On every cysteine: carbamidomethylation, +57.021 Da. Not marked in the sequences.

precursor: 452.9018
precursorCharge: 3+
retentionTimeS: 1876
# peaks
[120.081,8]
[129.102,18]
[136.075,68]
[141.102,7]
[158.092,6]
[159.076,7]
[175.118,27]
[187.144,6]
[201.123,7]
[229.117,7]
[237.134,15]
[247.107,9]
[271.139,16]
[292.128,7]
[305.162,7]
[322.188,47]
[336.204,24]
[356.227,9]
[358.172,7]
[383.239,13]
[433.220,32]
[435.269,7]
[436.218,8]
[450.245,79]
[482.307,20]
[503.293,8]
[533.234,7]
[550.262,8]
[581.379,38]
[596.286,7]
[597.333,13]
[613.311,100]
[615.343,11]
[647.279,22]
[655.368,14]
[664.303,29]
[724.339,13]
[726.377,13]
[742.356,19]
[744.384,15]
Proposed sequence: LK(+114.04)TGTEYQFR, 99%
Modified residues: a diglycine remnant of ubiquitin on K2
Elemental formula: C60H93N17O19
Matched intensity: 63%
Bonds covered: 6 of 9
Observed mass: 1355.684 Da
Residues whose order the peaks leave open: L1-K2, T3-T5
Peak identities: immonium F (120.081), immonium Y (136.075), y(1)-17 (158.092), int(TG) (159.076), y(1) (175.118), int(YQ) (292.128), y(2)-17 (305.162), y(2) (322.188), b(2) (356.227), y(3)-17 (433.220), y(3) (450.245), y(4)-17 (596.286), b(5)-18 (597.333), y(4) (613.311), b(5) (615.343), y(5)-18 (724.339), b(6)-18 (726.377), y(5) (742.356), b(6) (744.384)

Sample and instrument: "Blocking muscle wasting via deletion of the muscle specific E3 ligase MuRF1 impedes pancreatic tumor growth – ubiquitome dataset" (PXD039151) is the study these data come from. Species of origin: Mus musculus. For digestion, trypsin was used. For these measurements the instrument was Orbitrap Fusion Lumos and fragmentation was done by HCD.